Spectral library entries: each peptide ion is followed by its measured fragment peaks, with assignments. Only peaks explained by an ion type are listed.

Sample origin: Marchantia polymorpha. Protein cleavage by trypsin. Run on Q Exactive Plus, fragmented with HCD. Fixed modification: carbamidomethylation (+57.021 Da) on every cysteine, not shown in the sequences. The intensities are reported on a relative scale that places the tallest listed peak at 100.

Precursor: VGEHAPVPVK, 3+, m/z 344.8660
102.055	6	imm. E
110.071	39	imm. H
129.102	41	a2
130.086	37	y1-NH3
147.113	79	y1
157.096	4	b2
169.133	47	internal PV-CO
172.120	9	y3^2+
197.128	33	internal PV
209.103	16	internal HA
212.102	10	b4^2+
246.181	19	y2
249.098	4	internal EH-H2O
267.108	6	internal EH
270.180	10	y5^2+
306.119	18	internal GEH-H2O
324.130	40	internal GEH
343.233	100	y3
374.228	42	y7^2+
393.250	4	internal PVPV
395.164	36	internal GEHA
405.224	8	internal HAPV
423.198	10	b4
442.300	6	y4
466.237	4	a5
467.260	49	y9^2+
494.235	12	b5
539.354	31	y5
563.294	7	a6
591.286	36	b6
610.392	22	y6
690.358	8	b7
747.452	7	y7
787.408	8	b8
How sure: 99%

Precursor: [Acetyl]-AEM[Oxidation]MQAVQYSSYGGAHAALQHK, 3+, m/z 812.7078
101.072	13	imm. Q
102.055	16	imm. E
104.053	9	imm. M
110.071	17	imm. H
114.055	20	b1
129.102	14	y1-H2O
136.076	11	imm. Y
147.112	18	y1
200.102	8	internal QA
228.135	13	internal VQ
243.097	46	b2
259.073	16	internal EM[Oxidation]-H2O
260.107	14	internal MQ
277.084	72	internal EM[Oxidation]
284.172	19	y2
299.171	19	internal QAV
331.144	7	internal MQA
390.132	100	b3
407.142	14	internal M[Oxidation]MQ
521.175	17	b4
525.315	11	y4
576.801	10	y11^2+
585.233	9	b5-CH4SO
596.354	11	y5
620.315	10	y12^2+
649.237	9	b5
663.830	26	y13^2+
667.392	13	y6
720.265	37	b6
745.363	34	y14^2+
791.379	12	precursor-CH4SO^3+
800.388	18	y15-H2O^2+
800.876	38	y15-NH3^2+
804.451	13	y7
809.390	34	y15^2+
849.931	9	y16-H2O^2+
858.929	35	y16^2+
885.942	10	y17-NH3^2+
894.444	53	y17^2+
932.493	7	y9
949.463	8	y18-H2O^2+
949.961	33	y18-NH3^2+
958.477	18	y18^2+
989.526	23	y10
1023.993	18	y19^2+
1152.584	13	y11
1239.630	13	y12
1326.660	21	y13
1489.716	16	y14
How sure: 99%

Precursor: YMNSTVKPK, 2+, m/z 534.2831
101.107	2	imm. K
104.053	6	imm. M
129.102	47	y1-H2O
130.086	7	y1-NH3
136.076	90	imm. Y
147.112	14	y1
174.088	2	internal NS-CO
202.082	5	internal NS
226.154	7	y2-H2O
228.170	8	internal VK
244.165	34	y2
246.089	5	internal MN
267.116	100	a2
285.120	10	internal NST-H2O
295.111	22	b2
303.129	3	internal NST
372.260	15	y3
378.716	3	y7-NH3^2+
387.229	7	y7^2+
402.199	7	internal NSTV
409.153	6	b3
444.236	5	y8-NH3^2+
452.750	9	y8^2+
471.328	6	y4
525.765	4	precursor-NH3^2+
572.375	11	y5
659.409	23	y6
755.436	5	y7-H2O
756.424	9	y7-NH3
773.451	71	y7
887.461	3	y8-NH3
904.489	18	y8
How sure: 99%

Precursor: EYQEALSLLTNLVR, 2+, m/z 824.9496
101.070	20	imm. Q
136.075	9	imm. Y
175.118	16	y1
201.086	3	internal EA
230.112	2	internal QE-CO
240.097	2	internal QE-H2O
258.107	21	internal QE
265.117	17	a2
274.186	8	y2
275.101	16	b2-H2O
292.128	12	internal YQ
293.111	6	b2
311.136	2	internal QEA-H2O
314.168	2	internal EAL
329.144	18	internal QEA
387.269	5	y3
403.159	32	b3-H2O
421.170	14	b3
492.206	4	internal YQEA
501.313	11	y4
532.201	24	b4-H2O
550.212	7	b4
585.331	2	y5-NH3
593.253	3	a5
602.359	33	y5
603.238	15	b5-H2O
621.249	10	b5
669.887	14	y12-H2O^2+
715.442	45	y6
734.331	5	b6
803.351	6	b7-H2O
821.356	2	b7
828.526	33	y7
897.546	3	y8-H2O
915.558	100	y8
1028.641	62	y9
1099.678	47	y10
1210.718	3	y11-H2O
1228.720	35	y11
1339.745	3	y12-NH3
1356.780	9	y12
How sure: 99%

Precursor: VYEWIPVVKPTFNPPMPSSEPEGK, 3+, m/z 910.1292
120.081	10	imm. F
129.102	18	y1-H2O
136.075	28	imm. Y
147.112	5	y1
159.091	17	imm. W
169.133	11	internal PV-CO
197.128	28	internal PV
204.133	9	y2
228.170	20	internal VK
235.143	32	a2
263.138	35	b2
272.176	9	internal WI-CO
288.133	6	internal EW-CO
293.112	9	internal YE
296.196	27	internal PVV
298.117	4	internal EW-H2O
300.170	7	internal WI
316.127	15	internal EW
392.180	49	b3
411.200	5	internal EWI-H2O
424.291	17	internal PVVK
429.211	8	internal EWI
430.229	32	y4
479.190	19	internal YEW
550.264	16	a4
578.265	61	b4
592.276	11	internal YEWI
663.349	10	a5
691.342	14	b5
807.873	5	y15^2+
830.387	30	y8
871.921	15	y16^2+
921.455	8	y17^2+
1010.503	4	y19-H2O^2+
1011.005	9	y19-NH3^2+
1019.518	100	y19^2+
1058.476	14	y10
1076.060	9	y20^2+
1155.531	49	y11
1169.086	4	y21^2+
1269.583	6	y12
1614.746	33	y15
How sure: 99%